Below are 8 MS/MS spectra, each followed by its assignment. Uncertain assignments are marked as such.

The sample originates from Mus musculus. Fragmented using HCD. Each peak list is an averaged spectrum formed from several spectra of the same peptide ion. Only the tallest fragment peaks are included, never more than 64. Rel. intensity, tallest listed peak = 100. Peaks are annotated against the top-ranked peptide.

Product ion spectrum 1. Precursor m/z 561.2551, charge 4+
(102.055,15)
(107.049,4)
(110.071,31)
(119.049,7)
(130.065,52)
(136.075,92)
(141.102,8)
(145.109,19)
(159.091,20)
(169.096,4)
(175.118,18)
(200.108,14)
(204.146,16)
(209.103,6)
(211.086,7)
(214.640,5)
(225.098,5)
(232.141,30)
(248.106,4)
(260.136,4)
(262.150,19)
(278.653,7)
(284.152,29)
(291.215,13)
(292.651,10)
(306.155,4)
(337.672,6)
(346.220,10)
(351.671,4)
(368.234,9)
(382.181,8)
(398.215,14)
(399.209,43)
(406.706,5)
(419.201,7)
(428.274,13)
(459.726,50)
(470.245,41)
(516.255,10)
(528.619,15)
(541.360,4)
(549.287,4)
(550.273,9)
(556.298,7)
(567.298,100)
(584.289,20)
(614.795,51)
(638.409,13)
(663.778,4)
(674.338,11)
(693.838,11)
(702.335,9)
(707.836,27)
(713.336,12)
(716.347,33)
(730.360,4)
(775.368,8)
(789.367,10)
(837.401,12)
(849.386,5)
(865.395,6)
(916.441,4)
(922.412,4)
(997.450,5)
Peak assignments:
ion	m/z
y1	175.118
y2	262.150
y3	399.209
y3 2+	200.108
y4	470.245
y5	567.298
y5 2+	284.152
y6	730.360
y7	916.441
y7 3+	306.155
y11 2+	716.347
b1	232.141
b9 2+	663.778
y3-NH3	382.181
y5-H2O	549.287
y5-NH3	550.273
y13-NH3 2+	865.395
b3-H3PO4	398.215
b4-H3PO4	584.289
b5-H3PO4	713.336
b9-H3PO4 2+	614.795
b10-H3PO4 2+	707.836
b11-H3PO4 2+	789.367
a1	204.146
PA-CO internal	141.102
PA internal	169.096
AH internal	209.103
HS internal	225.098
FRD internal	419.201
PFRD internal	516.255
PFRDW internal	702.335
immonium E	102.055
immonium H	110.071
immonium Y	136.075
immonium W	159.091
cleaved tag	145.109
Best match: (itraq4)-SPS(ph)WEPFRDWYPAHSR
Match confidence: 0.75
Not ruled out: (itraq4)-S(ph)PSWEPFRDWYPAHSR, 0.20
The fragments leave the site open.
Protein match: Heat shock protein beta-1 (Hspb1, P14602)

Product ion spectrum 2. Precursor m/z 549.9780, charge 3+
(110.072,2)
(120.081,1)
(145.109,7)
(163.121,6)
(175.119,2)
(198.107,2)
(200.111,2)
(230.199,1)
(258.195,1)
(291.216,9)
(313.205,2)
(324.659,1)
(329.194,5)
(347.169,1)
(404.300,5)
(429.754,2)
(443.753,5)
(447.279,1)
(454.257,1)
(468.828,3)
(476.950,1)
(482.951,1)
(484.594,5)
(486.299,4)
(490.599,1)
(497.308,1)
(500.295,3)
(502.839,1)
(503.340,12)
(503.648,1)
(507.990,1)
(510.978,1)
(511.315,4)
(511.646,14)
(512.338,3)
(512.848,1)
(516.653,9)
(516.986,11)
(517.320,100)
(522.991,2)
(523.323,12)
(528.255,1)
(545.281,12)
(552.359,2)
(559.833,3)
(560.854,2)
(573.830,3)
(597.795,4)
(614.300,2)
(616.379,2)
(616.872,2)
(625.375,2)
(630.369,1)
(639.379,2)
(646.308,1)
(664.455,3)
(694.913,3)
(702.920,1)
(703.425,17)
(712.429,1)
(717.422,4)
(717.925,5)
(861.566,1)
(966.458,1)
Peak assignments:
ion	m/z
y1	291.216
y2	404.300
y4	664.455
y5 2+	468.828
b3	545.281
y6-H3PO4 2+	503.340
y7-H3PO4 2+	560.854
y8-H3PO4 2+	625.375
b3-NH3	528.255
b4-H3PO4	614.300
b5-H3PO4 2+	443.753
b6-H3PO4 2+	500.295
b7-H3PO4 2+	573.830
b8-H3PO4 2+	630.369
precursor-H3PO4 3+	517.320
immonium F	120.081
cleaved tag	145.109
Best match: (itraq4)-REDS(ph)K(itraq4)LFLK(itraq4)
Match confidence: 0.99
Not ruled out: -
Calculated monoisotopic mass: 1646.9122 Da | Protein match: Large neutral amino acids transporter small subunit 4 (Slc43a2, Q8CGA3) | Residues the ladder does not order: R1-D3, L6-F7

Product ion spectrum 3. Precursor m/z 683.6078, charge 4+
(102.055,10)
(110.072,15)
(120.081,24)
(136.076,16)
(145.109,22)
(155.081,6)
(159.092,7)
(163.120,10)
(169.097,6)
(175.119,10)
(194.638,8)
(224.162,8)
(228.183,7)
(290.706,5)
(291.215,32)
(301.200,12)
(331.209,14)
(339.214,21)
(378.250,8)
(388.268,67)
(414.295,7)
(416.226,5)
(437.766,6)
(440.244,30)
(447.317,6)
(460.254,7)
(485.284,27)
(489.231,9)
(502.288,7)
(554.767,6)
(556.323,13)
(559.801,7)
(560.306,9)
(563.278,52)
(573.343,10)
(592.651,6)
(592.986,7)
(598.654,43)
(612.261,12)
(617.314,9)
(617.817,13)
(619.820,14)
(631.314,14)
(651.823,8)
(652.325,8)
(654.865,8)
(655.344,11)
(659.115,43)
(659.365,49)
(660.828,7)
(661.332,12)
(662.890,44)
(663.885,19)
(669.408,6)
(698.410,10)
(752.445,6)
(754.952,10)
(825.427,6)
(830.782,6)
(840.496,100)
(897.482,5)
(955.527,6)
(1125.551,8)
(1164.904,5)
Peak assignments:
ion	m/z
y1	175.119
y3	331.209
y4	460.254
y5	573.343
y8	840.496
y9	955.527
y11 2+	662.890
y12 2+	698.410
y13 2+	754.952
y21 3+	825.427
b2	414.295
b7 2+	489.231
b9 2+	612.261
b14 3+	631.314
y6-NH3	669.408
b5-H3PO4 2+	339.214
b7-H3PO4 2+	440.244
b9-H3PO4	1125.551
b9-H3PO4 2+	563.278
b10-H3PO4 2+	619.820
b11-H3PO4 2+	655.344
b14-H3PO4 2+	897.482
precursor-H3PO4 4+	659.115
PG internal	155.081
AP internal	169.097
PK(itraq4)D internal	485.284
APK(itraq4)D internal	556.323
PK(itraq4)DPGL internal	752.445
immonium E	102.055
cleaved tag	145.109
precursor-H3PO4 4+ 13C	659.365
Best match: (itraq4)-LRPPS(ph)SDMDLAPK(itraq4)DPGLLEVGR
Match confidence: 0.85
Not ruled out: (itraq4)-LRPPSS(ph)DMDLAPK(itraq4)DPGLLEVGR, 0.10
The fragments leave the site open.
Calculated monoisotopic mass: 2730.4019 Da | Protein match: E3 ubiquitin-protein ligase RNF169 (Rnf169, E9Q7F2) | Residues the ladder does not order: P3-D7, M8-D9, P12-K13, P15-L17, V20-G21

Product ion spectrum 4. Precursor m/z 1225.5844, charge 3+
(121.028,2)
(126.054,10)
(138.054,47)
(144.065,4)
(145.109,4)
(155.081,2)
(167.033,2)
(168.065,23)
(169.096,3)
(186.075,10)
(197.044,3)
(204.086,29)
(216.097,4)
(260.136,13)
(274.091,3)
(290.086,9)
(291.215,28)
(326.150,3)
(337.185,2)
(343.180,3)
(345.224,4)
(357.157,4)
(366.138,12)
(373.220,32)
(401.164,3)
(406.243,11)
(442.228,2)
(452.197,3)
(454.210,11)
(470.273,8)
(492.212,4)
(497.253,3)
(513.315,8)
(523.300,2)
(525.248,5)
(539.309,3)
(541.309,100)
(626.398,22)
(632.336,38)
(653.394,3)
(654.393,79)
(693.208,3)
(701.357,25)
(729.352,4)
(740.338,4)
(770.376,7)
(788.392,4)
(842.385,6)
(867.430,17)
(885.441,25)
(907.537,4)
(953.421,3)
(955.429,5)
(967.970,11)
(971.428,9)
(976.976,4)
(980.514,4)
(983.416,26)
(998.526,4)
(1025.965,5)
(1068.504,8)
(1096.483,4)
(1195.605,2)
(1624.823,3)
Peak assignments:
ion	m/z
y1	291.215
y2	406.243
y4	632.336
y7	983.416
y7 2+	492.212
y17 2+	1025.965
b1	260.136
b2	373.220
b3	470.273
b4	541.309
b5	654.393
b8	907.537
b15	1624.823
y5-H3PO4	701.357
y6-H3PO4	788.392
y7-H3PO4	885.441
y8-H3PO4	998.526
y17-H3PO4 2+	976.976
b4-H2O	523.300
a2	345.224
a4	513.315
a5	626.398
PG internal	155.081
PA internal	169.096
SQ internal	216.097
PPM internal	326.150
PMQ internal	357.157
PTSD internal	401.164
PGVTS internal	442.228
PPMQ internal	454.210
PPMQA internal	525.248
PSS(ph)PED internal	693.208
cleaved tag	145.109
Best match: (itraq4)-DLPAIPGVTSPTSDEPPMQASQSQLPSS(ph)PEDK(itraq4)
Match confidence: 0.85
Not ruled out: -
Calculated monoisotopic mass: 3673.7314 Da | Protein match: Eukaryotic translation initiation factor 4E-binding protein 1 (Eif4ebp1, Q60876) | Residues the ladder does not order: P6-V8, T9-E15, P16-L25, P26-S28, P29-E30

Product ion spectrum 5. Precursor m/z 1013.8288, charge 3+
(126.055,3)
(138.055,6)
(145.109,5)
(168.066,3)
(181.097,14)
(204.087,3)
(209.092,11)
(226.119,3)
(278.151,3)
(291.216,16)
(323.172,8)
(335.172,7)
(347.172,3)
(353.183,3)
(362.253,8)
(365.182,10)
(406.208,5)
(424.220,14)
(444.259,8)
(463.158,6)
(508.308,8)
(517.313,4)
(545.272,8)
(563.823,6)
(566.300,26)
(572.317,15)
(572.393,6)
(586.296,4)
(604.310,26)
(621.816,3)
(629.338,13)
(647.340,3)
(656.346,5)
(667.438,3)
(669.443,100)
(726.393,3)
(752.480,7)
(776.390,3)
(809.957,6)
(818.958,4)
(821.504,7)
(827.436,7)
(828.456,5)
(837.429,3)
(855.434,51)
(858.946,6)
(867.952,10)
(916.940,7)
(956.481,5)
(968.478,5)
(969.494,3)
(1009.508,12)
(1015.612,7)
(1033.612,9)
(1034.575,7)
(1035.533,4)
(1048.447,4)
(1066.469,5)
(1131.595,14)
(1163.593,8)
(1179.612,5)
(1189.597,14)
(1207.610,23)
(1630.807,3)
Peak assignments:
ion	m/z
y1	291.216
y2	362.253
y4	572.393
y5	669.443
y9	1131.595
y9 2+	566.300
y15 2+	916.940
b3	444.259
b4	572.317
b5	629.338
b6	726.393
b7	855.434
b9	1009.508
b11	1207.610
y6-H3PO4	752.480
y9-H3PO4	1033.612
y9-H3PO4 2+	517.313
y11-H3PO4 2+	656.346
y15-H3PO4 2+	867.952
b7-H2O	837.429
b11-H2O	1189.597
a7	827.436
a11	1179.612
PQ internal	226.119
PPQ internal	323.172
PGPT internal	353.183
TPPQ internal	424.220
T(ph)PPS internal	463.158
cleaved tag	145.109
Best match: (itraq4)-LGEQGPEPGPTPPQTPT(ph)PPST(ph)PPLAK(itraq4)
Match confidence: 0.90
Not ruled out: -
Calculated monoisotopic mass: 3038.4647 Da | Protein match: Rho GTPase-activating protein 17 (Arhgap17, Q3UIA2) | Residues the ladder does not order: L1-E3, P8-G9, P10-T11, P12-T17, P18-T21, P23-L24

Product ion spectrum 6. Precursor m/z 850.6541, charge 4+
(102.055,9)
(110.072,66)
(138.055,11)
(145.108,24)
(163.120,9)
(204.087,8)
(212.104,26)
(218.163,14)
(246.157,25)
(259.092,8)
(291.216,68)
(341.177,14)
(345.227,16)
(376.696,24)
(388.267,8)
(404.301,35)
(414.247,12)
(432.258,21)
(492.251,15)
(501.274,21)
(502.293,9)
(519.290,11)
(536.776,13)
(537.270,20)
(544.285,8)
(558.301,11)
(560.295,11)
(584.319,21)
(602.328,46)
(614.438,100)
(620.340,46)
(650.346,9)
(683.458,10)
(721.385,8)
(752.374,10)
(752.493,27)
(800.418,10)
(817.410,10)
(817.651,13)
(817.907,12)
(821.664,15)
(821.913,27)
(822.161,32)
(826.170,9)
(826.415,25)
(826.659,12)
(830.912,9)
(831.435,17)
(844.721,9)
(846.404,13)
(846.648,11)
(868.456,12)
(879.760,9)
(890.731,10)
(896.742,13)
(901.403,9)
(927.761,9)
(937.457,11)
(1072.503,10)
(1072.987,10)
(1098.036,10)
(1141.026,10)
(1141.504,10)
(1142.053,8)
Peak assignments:
ion	m/z
y1	291.216
y2	404.301
y4	614.438
y8 2+	560.295
b1	246.157
b2	345.227
b3	432.258
b4	519.290
b5	620.340
b7	831.435
b19 2+	1072.503
b20 2+	1141.026
b22 3+	844.721
y5-H3PO4	683.458
y19-H3PO4 2+	1142.053
b3-H2O	414.247
b5-H2O	602.328
a1	218.163
precursor-H3PO4 4+	826.170
precursor-NH3 4+	846.404
PN internal	212.104
EE internal	259.092
immonium E	102.055
immonium H	110.072
cleaved tag	145.108
precursor-H3PO4 4+ 13C	826.415
precursor-H3PO4 4+ 13C2	826.659
precursor-NH3 4+ 13C	846.648
b19 2+ 13C	1072.987
Best match: (itraq4)-TVSSTPNSTAEEEAHDLTEHHNSS(ph)PLLK(itraq4)
Match confidence: 0.90
Not ruled out: (itraq4)-TVSSTPNSTAEEEAHDLTEHHNS(ph)SPLLK(itraq4), 0.05
The fragments leave the site open.
Calculated monoisotopic mass: 3398.5871 Da | Protein match: Tyrosine-protein phosphatase non-receptor type 12 (Ptpn12, P35831) | Residues the ladder does not order: P6-N7, S8-E19, H21-N22, S23-S24, P25-L26

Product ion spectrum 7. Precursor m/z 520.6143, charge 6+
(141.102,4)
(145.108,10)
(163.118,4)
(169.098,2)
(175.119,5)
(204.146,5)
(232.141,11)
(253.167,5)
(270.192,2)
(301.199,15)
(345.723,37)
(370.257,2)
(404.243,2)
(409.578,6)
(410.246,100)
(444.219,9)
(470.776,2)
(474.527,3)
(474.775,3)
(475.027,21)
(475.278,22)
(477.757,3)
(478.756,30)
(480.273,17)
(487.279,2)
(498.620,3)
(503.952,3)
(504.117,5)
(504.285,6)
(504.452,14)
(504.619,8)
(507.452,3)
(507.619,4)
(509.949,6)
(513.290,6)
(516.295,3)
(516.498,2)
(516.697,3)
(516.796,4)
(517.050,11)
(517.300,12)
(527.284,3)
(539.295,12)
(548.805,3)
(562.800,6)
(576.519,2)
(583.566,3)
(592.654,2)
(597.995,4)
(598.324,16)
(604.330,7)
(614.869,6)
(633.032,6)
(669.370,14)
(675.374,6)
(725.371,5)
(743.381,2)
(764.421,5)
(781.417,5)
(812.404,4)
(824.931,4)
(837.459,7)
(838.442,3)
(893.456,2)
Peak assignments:
ion	m/z
y1	175.119
y5 2+	345.723
y8 2+	480.273
y10 2+	614.869
y10 3+	410.246
y13 2+	764.421
y13 3+	509.949
y15 3+	633.032
b1	232.141
b3	444.219
b7-H3PO4 2+	478.756
b8-H3PO4 2+	527.284
b9-H3PO4 2+	562.800
a1	204.146
a2	301.199
precursor-H3PO4 6+	504.285
PA-CO internal	141.102
PA internal	169.098
LR internal	270.192
PK(itraq4) internal	370.257
PK(itraq4)PSD internal	669.370
cleaved tag	145.108
precursor-H3PO4 6+ 13C	504.452
precursor-H3PO4 6+ 13C2	504.619
Best match: (itraq4)-SPDGNK(itraq4)S(ph)PAPK(itraq4)PSDLRPGDVSGK(itraq4)R
Match confidence: 0.90
Not ruled out: -
Calculated monoisotopic mass: 3117.6419 Da | Residues the ladder does not order: P2-D3, G4-A9, P10-K11, P12-D14, L15-R16, P17-D19, V20-K23

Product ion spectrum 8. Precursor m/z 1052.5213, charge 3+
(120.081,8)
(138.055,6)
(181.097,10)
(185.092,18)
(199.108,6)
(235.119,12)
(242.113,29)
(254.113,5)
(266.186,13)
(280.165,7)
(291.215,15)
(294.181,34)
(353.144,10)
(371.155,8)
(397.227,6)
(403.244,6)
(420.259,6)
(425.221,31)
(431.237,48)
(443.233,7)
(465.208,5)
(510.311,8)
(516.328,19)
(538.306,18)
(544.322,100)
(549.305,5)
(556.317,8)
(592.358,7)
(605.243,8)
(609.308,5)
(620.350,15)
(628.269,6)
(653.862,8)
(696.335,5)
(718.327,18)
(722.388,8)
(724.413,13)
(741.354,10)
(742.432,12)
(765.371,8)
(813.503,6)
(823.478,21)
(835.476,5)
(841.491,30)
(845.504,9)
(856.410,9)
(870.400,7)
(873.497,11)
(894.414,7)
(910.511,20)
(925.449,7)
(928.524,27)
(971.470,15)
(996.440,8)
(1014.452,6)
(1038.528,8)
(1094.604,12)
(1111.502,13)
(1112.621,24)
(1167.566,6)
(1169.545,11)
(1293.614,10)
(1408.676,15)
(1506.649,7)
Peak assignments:
ion	m/z
y10 2+	605.243
y13	1506.649
b3	431.237
b4	544.322
b6	742.432
b7	841.491
b8	928.524
b10	1112.621
y2-H3PO4	185.092
y3-H3PO4	242.113
y4-H3PO4	371.155
y9-H3PO4	1014.452
y10-H3PO4	1111.502
y13-H3PO4	1408.676
b6-H2O	724.413
b7-H2O	823.478
b8-H2O	910.511
b10-H2O	1094.604
a3	403.244
a4	516.328
a7	813.503
PT-H2O internal	181.097
PT internal	199.108
PH internal	235.119
PPV internal	294.181
PPVM internal	425.221
MIPT internal	443.233
PHTE internal	465.208
PPVMI internal	538.306
PSPPVM internal	609.308
PHTEY internal	628.269
PHTEYI internal	741.354
Best match: (itraq4)-GTQLPTVSPSPPVMIPTVPHTEYIEGS(ph)P
Match confidence: 0.85
Not ruled out: -
Calculated monoisotopic mass: 3154.5420 Da | Protein match: Microtubule-associated protein 6 (Map6, Q7TSJ2) | Residues the ladder does not order: G1-Q3, P5-T6, P9-S10, P11-I15, P16-V18, P19-P28